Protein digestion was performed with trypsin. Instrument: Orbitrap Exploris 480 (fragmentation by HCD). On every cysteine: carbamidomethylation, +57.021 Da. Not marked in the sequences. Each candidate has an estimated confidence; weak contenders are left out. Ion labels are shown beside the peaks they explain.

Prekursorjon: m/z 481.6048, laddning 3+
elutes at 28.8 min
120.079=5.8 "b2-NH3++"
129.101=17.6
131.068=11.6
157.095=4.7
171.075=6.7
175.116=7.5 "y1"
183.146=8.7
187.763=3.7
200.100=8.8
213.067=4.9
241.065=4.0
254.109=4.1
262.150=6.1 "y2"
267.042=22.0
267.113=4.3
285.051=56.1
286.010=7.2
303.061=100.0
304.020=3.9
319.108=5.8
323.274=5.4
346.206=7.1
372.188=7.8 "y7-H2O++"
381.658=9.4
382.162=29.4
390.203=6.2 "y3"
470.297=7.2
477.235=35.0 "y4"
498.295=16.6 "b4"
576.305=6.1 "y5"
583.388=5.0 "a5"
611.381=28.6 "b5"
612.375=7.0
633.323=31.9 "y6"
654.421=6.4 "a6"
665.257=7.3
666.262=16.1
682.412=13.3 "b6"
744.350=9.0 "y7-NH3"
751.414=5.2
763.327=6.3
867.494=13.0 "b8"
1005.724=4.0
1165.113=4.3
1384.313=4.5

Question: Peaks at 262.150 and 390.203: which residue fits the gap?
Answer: The observed gap, 128.053, agrees with the residue mass of glutamine (Q), 128.059.

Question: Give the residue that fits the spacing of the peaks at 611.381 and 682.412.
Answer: They sit 71.031 apart, and that matches alanine (A) (residue mass 71.037).

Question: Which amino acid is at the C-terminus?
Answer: The residue is arginine (R).

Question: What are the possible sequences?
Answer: VRELLAQGVSQSR 99%

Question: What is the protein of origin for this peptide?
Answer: Eukaryotic translation initiation factor 3 subunit C (TIF3C1, O49160), residues 573 to 585 (not unique: other genes encoding it, 3).

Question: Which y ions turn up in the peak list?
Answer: y1, y2, y3, y4, y5 and y6.

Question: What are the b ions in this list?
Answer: b4, b5, b6 and b8.

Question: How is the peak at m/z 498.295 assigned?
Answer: The peak at m/z 498.295 is assigned to b4, which represents the first 4 residues (VREL), charge 1+.